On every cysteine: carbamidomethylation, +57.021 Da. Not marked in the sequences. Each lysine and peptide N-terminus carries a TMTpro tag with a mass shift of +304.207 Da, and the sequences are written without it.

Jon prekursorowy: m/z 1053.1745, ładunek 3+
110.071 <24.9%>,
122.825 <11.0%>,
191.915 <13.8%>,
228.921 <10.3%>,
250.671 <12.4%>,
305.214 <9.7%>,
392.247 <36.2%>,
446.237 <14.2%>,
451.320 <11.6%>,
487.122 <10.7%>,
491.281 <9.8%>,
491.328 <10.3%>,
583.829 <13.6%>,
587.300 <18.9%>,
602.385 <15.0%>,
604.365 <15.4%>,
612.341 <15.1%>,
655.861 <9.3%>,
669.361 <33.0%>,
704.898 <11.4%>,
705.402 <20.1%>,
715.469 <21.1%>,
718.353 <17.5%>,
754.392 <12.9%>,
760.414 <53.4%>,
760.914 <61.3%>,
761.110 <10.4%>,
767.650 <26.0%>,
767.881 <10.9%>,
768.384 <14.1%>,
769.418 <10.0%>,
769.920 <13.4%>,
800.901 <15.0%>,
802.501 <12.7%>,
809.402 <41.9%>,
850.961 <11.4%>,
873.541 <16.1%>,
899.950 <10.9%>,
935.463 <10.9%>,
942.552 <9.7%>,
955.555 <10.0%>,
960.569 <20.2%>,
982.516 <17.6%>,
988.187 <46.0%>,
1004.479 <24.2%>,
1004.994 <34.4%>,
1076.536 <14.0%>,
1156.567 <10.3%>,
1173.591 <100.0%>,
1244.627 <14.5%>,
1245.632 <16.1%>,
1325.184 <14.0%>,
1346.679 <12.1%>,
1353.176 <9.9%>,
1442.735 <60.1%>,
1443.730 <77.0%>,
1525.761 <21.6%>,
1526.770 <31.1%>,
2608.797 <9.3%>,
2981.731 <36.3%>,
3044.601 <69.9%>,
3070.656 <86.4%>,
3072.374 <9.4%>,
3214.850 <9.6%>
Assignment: SPLLSASHS(ph)GNVT(ph)PTAPPYLQESSPR
ID confidence: 95%
Could also be: none
PTMs: phosphorylation on S9 and phosphorylation on T13 | Formula: C125[13C]7H212N34[15N]2O49P2 | Mass error: +5.1 ppm | Matched intensity: 47% | Backbone bonds with an ion: 13 of 25 | Protein: Type 2 phosphatidylinositol 4,5-bisphosphate 4-phosphatase (Pip4p2, Q9CZX7) | Observed mass: 3156.502 Da
Fragment ions: 446.237 is y4 | 1076.536 is y9 | 1173.591 is y10 | 587.300 is y10++ | 1244.627 is y11 | 1442.735 is y13 | 392.247 is b1 | 602.385 is b3 | 715.469 is b4 | 802.501 is b5 | 873.541 is b6 | 960.569 is b7 | 718.353 is b11++ | 767.881 is b12++ | 1156.567 is y10-NH3 | 1525.761 is y14-H3PO4 | 942.552 is b7-H2O | 583.829 is b9-H3PO4++ | 612.341 is b10-H3PO4++ | 669.361 is b11-H3PO4++ | 809.402 is b13-H3PO4++ | 110.071 is imm H | 305.214 is cleaved tag | 768.384 is b12++ M+1 | 1245.632 is y11 M+1 | 1443.730 is y13 M+1 | 1526.770 is y14-H3PO4 M+1

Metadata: Source organism: Mus musculus. Whole brains snap-frozen, trypsin-digested, fractionated by solid-phase extraction; phosphopeptides enriched by site-specific antibody immunoaffinity (protein A beads); LC-MS/MS on Orbitrap Fusion. Digestion protease: trypsin. The measurements used Orbitrap Fusion as the mass spectrometer and HCD for fragmentation.